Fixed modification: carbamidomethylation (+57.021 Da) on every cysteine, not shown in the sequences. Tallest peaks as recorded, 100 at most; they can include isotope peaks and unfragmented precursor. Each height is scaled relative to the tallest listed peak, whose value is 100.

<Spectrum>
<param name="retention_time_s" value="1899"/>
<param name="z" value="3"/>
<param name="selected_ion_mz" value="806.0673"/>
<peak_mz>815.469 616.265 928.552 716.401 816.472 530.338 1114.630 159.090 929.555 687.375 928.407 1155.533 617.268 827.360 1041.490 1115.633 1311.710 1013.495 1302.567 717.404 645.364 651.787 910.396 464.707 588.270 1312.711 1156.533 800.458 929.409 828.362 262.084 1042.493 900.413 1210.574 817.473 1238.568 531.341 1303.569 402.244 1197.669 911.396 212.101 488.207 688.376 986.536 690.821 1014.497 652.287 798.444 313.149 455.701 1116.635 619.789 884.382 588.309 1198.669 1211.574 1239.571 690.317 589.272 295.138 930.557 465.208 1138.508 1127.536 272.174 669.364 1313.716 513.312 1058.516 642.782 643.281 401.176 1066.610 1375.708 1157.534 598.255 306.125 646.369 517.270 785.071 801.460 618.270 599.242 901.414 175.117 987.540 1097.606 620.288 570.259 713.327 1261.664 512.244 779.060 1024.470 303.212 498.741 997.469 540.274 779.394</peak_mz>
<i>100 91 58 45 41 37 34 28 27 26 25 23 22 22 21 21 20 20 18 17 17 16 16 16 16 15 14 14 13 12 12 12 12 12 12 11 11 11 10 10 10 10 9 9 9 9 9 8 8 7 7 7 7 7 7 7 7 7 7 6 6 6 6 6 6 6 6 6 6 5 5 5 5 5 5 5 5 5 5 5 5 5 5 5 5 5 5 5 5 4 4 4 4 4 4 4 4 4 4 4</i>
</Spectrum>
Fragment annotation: 159.09 -> immonium W | 212.10 -> internal PN | 262.08 -> internal NM(+15.99) | 295.14 -> internal SQP-H2O | 303.21 -> y2 | 313.15 -> internal SQP | 401.18 -> b3 | 455.70 -> b8-H2O++ | 464.71 -> b8++ | 465.21 -> b8++ M+1 | 488.21 -> b4 | 512.24 -> b9-H2O++ | 513.31 -> y4-NH3 | 530.34 -> y4 | 531.34 -> y4 M+1 | 540.27 -> internal PNTLN | 588.27 -> a5 | 589.27 -> a5 M+1 | 598.26 -> b5-H2O | 599.24 -> b5-NH3 | 616.27 -> b5 | 617.27 -> b5 M+1 | 618.27 -> b5 M+2 | 642.78 -> b11-H2O++ | 643.28 -> b11-H2O++ M+1 | 645.36 -> y5 | 646.37 -> y5 M+1 | 651.79 -> b11++ | 652.29 -> b11++ M+1 | 716.40 -> y6 | 717.40 -> y6 M+1 | 798.44 -> y7-NH3 | 815.47 -> y7 | 816.47 -> y7 M+1 | 817.47 -> y7 M+2 | 827.36 -> b7 | 828.36 -> b7 M+1 | 900.41 -> a8 | 901.41 -> a8 M+1 | 910.40 -> b8-H2O | 911.40 -> b8-H2O M+1 | 928.41 -> b8 | 928.55 -> y8 | 929.41 -> b8 M+1 | 929.56 -> y8 M+1 | 930.56 -> y8 M+2 | 1013.50 -> a9 | 1014.50 -> a9 M+1 | 1024.47 -> b9-NH3 | 1041.49 -> b9 | 1042.49 -> b9 M+1 | 1097.61 -> y9-NH3 | 1114.63 -> y9 | 1115.63 -> y9 M+1 | 1116.64 -> y9 M+2 | 1127.54 -> a10 | 1138.51 -> b10-NH3 | 1155.53 -> b10 | 1156.53 -> b10 M+1 | 1157.53 -> b10 M+2 | 1197.67 -> y10-CH4SO | 1198.67 -> y10-CH4SO M+1 | 1238.57 -> b11-CH4SO | 1239.57 -> b11-CH4SO M+1 | 1261.66 -> y10 | 1302.57 -> b11 | 1303.57 -> b11 M+1 | 1311.71 -> y11-CH4SO | 1312.71 -> y11-CH4SO M+1 | 1313.72 -> y11-CH4SO M+2 | 1375.71 -> y11
Ranked matches: {"RDESQPNTLNM(+15.99)WIVADNLRK": 0.99}
Modified residues: oxidation on M11 | Theoretical neutral mass: 2415.1965 Da | Share of listed intensity explained: 84% | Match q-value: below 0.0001 | Protein: Aspartate-semialdehyde dehydrogenase (asd, A5FKA9) | Position in protein: 291-310 | Protein's organism: Flavobacterium johnsoniae

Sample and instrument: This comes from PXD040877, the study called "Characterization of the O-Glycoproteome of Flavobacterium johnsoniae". Species sampled: Flavobacterium johnsoniae UW101. Enzyme: trypsin. Instrument: Orbitrap Fusion Lumos.